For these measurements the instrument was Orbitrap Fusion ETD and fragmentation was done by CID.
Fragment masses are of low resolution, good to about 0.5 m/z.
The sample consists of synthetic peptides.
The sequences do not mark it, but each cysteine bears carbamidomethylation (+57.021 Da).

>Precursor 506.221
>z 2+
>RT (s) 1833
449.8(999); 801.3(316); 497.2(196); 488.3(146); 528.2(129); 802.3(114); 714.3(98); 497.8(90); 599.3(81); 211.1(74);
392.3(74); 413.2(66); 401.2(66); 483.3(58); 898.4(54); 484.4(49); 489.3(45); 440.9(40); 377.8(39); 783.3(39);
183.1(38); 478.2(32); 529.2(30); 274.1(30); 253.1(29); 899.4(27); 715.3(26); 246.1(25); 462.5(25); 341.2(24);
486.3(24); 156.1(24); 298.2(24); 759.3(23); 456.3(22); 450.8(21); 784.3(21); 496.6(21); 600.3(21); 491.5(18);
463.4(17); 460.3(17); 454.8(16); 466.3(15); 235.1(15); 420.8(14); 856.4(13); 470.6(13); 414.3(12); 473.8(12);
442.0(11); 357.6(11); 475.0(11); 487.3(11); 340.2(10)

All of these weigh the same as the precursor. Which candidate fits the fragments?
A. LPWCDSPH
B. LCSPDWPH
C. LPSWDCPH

LPSWDCPH, candidate C. Totals of matched b and y ions: 11 for A, 7 for B and 16 for C.

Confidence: 99%
Ions assigned:
449.8	y7²⁺
801.3	y6
497.2	precursor-H2O²⁺
528.2	y4
802.3	y6 13C
714.3	y5
599.3	b5
211.1	b2
413.2	y3
401.2	y6²⁺
898.4	y7
783.3	y6-H2O
183.1	a2
529.2	y4 13C
253.1	y2
899.4	y7 13C
715.3	y5 13C
156.1	y1
298.2	b3
759.3	b6
456.3	a4
784.3	y6-H2O 13C
600.3	b5 13C
856.4	b7
414.3	y3 13C